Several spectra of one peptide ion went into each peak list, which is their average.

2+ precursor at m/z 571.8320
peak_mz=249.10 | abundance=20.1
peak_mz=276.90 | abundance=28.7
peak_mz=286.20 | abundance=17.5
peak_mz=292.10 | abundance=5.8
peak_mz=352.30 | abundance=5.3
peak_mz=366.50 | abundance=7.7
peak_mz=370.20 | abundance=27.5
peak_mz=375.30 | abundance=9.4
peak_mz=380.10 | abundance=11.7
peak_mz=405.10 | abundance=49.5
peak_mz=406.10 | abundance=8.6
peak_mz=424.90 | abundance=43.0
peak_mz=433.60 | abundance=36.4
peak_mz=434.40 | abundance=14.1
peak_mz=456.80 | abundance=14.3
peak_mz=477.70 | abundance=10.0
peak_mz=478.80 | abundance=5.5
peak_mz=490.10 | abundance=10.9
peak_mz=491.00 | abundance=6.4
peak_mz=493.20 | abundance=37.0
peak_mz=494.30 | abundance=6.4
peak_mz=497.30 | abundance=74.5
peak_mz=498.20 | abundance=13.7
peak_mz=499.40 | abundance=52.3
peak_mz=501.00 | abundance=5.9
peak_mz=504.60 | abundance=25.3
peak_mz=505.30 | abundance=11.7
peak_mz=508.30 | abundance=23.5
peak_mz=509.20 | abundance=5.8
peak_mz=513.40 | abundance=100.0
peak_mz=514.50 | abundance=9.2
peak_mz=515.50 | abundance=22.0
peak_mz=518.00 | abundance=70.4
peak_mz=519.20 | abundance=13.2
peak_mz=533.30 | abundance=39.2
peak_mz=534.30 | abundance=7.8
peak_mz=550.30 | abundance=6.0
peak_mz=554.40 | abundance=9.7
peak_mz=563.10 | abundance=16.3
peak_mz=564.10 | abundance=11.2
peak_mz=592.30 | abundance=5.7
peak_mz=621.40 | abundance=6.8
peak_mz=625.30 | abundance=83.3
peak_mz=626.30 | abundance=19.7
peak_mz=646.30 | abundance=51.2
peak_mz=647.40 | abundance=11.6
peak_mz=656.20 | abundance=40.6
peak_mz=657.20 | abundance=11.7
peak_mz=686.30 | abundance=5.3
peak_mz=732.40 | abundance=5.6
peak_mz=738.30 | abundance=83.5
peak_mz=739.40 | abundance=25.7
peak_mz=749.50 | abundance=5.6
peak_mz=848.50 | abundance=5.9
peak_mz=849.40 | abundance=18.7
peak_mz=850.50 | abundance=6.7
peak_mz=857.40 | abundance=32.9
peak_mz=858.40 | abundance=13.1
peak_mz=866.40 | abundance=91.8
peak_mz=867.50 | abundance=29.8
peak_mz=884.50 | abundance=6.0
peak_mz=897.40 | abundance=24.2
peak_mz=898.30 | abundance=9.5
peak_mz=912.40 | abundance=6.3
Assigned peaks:
513.40,b9++
866.40,y8
738.30,y7
625.30,y6
497.30,y5
646.30,b5
405.10,b3
433.60,y8++
857.40,b7
867.50,y8 M+1
739.40,y7 M+1
249.10,a2
626.30,y6 M+1
849.40,y8-NH3
286.20,y3
498.20,y5 M+1
858.40,b7 M+1
647.40,b5 M+1
477.70,b8++
406.10,b3 M+1
850.50,y8-NH3 M+1
848.50,y8-H2O
Proposed sequence: IYQLKPNPAV
Reliability: very strong, 99%
Formula: C54H87N13O14; Matched intensity: 54%; Cleavages seen: 7 of 9; Residues the ladder does not order: I1-Y2, P6-N7

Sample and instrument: The biological material was derived from Escherichia coli. Tandem mass spectra were obtained by CID. Fragment m/z values are accurate only to about 0.5.